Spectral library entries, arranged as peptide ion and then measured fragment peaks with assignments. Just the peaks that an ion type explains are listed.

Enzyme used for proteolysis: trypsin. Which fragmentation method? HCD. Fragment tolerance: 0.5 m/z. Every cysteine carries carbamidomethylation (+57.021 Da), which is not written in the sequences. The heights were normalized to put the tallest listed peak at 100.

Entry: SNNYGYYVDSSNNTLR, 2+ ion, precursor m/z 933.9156
185.2|23% [b(2)-NH3]
288.3|35% [y(2) or a(3)]
316.2|27% [b(3)]
503.3|24% [y(4) or y(9)²⁺]
791.5|71% [y(7)]
792.5|31% [y(7) iso1]
845.6|100% [b(7)-NH3]
906.5|69% [y(8)]
907.6|23% [y(8) iso1]
1005.6|25% [y(9)]
1168.7|39% [y(10)]
1389.0|45% [y(12)]
1552.0|35% [y(13)]
How sure: 0.99

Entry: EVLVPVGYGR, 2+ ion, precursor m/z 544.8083
201.2|15% [a(2)]
211.2|4% [b(2)-H2O]
229.2|26% [b(2)]
232.2|1% [y(2)]
324.5|18% [b(3)-H2O or y(6)²⁺]
342.3|20% [b(3)]
395.4|2% [y(3)]
413.3|2% [a(4)]
423.4|1% [b(4)-H2O]
441.3|3% [b(4)]
452.3|6% [y(4)]
551.4|3% [y(5)]
631.5|3% [y(6)-NH3]
648.5|100% [y(6)]
649.5|13% [y(6) iso1]
747.5|10% [y(7)]
748.6|2% [y(7) iso1]
860.6|15% [y(8)]
861.7|2% [y(8) iso1]
How sure: 0.99

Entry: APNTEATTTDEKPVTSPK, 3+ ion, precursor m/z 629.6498
169.3|38% [b(2)]
244.3|29% [y(2)]
493.2|24% [b(10)-H2O²⁺]
513.3|29% [b(5)]
602.1|37% [y(11)²⁺]
606.3|46% [y(17)³⁺]
688.3|24% [y(13)²⁺]
728.8|31% [b(14)²⁺]
752.5|45% [y(14)²⁺]
756.6|23% [y(7)]
803.3|100% [y(15)²⁺]
860.1|64% [y(16)²⁺]
885.9|28% [y(8)]
1000.7|34% [y(9)]
1102.0|32% [y(10)]
1203.0|43% [y(11)]
How sure: 0.99

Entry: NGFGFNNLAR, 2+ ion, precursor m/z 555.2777
120.1|66% [Imm-F]
144.1|11% [a(2)]
172.1|27% [b(2)]
175.2|12% [y(1)]
229.3|8% [y(2)-NH3]
246.2|10% [y(2)]
294.2|5% [y(5)²⁺]
302.2|7% [b(3)-NH3]
319.2|28% [b(3)]
469.9|6% [y(8)²⁺]
473.4|9% [y(4)]
523.4|5% [b(5)]
546.4|11% [precursor-H2O²⁺]
587.4|28% [y(5)]
734.5|21% [y(6)]
791.5|100% [y(7)]
792.5|28% [y(7) iso1]
938.7|27% [y(8)]
How sure: 0.99

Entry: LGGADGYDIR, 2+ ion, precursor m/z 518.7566
136.1|38% [Imm-Y]
143.2|18% [a(2)]
171.1|30% [b(2)]
175.2|18% [y(1)]
228.2|36% [b(3)]
271.2|19% [a(4) or y(2)-NH3]
288.3|83% [y(2)]
299.2|10% [b(4)]
312.3|9% [y(5)²⁺]
403.3|13% [y(3)]
566.4|11% [y(4)]
623.4|53% [y(5)]
738.5|61% [y(6)]
739.4|11% [y(6) iso1]
809.6|14% [y(7)]
866.6|43% [y(8)]
867.5|10% [y(8) iso1]
923.6|100% [y(9)]
924.6|11% [y(9) iso1]
How sure: 0.99